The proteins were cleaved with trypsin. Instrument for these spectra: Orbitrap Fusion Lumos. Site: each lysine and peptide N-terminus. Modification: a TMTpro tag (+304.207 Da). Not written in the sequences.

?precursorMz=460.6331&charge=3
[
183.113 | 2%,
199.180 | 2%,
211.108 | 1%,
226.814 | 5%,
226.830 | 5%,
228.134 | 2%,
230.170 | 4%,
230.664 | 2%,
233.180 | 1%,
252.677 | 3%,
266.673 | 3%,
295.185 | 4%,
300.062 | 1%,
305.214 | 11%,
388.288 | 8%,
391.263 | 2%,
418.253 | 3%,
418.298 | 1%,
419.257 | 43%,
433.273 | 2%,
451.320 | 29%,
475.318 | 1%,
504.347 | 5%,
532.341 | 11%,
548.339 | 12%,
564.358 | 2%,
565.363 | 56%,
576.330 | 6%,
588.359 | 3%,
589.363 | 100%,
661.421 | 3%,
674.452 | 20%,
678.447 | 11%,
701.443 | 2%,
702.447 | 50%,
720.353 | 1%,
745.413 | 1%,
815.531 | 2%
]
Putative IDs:
  NIGLLNK, 98%
Modified residues: only the fixed ones; Elemental formula: C50[13C]14H112N12[15N]4O16; Error: -1.3 ppm; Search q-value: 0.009; Order not shown by the fragments: none
Fragment assignments: 451.320 y_1 | 565.363 y_2 | 678.447 y_3 | 419.257 b_1 | 532.341 b_2 | 589.363 b_3 | 702.447 b_4 | 815.531 b_5 | 548.339 y_2-NH3 | 661.421 y_3-NH3 | 391.263 a_1 | 504.347 a_2 | 674.452 a_4 | 228.134 internal LN | 305.214 whole tag